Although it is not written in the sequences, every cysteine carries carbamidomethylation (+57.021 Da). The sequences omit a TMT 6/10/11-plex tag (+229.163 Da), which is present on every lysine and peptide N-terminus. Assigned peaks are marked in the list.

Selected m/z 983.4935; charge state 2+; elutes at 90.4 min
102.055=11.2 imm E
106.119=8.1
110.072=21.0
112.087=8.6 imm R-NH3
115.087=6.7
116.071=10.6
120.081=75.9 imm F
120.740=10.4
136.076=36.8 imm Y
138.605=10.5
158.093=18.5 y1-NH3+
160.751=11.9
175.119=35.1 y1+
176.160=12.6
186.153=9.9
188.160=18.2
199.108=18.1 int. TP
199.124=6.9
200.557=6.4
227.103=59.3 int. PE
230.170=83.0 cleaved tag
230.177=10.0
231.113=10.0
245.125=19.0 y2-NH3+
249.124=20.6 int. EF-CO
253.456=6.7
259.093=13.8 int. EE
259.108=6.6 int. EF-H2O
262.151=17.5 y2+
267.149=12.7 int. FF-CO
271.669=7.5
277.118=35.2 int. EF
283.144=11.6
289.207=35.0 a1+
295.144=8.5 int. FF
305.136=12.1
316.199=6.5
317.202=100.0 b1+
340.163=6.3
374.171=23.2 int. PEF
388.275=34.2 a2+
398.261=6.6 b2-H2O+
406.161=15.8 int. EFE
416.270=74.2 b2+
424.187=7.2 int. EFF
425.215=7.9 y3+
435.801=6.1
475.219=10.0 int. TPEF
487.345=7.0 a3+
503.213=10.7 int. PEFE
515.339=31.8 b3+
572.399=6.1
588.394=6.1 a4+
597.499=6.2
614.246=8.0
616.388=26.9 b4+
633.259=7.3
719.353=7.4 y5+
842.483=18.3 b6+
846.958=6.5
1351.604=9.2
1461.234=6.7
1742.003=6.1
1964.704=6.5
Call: SVVTPEFEEFFYSR
Conf.: confident, 99%
Chemical formula: C90[13C]4H133N18[15N]O27
Calculated monoisotopic mass: 1964.9723 Da
Share of listed intensity explained: 77%
Bonds covered: 9 of 13
Source protein: Phosphomannomutase (Pmm2, Q9VTZ6)
Position in protein: 26-39
Species: Drosophila melanogaster

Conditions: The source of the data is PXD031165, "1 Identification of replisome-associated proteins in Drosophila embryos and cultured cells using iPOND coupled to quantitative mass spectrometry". Source organism: Drosophila melanogaster. The sample: material: whole embryos; time: 3-5 h after egg laying (post-MZT); extract: iPOND streptavidin pull-down of EdU-labelled nascent chromatin; multiplexed conditions: EdU pulse and thymidine chase replicates. The protease here was trypsin. Fragmentation was done with HCD.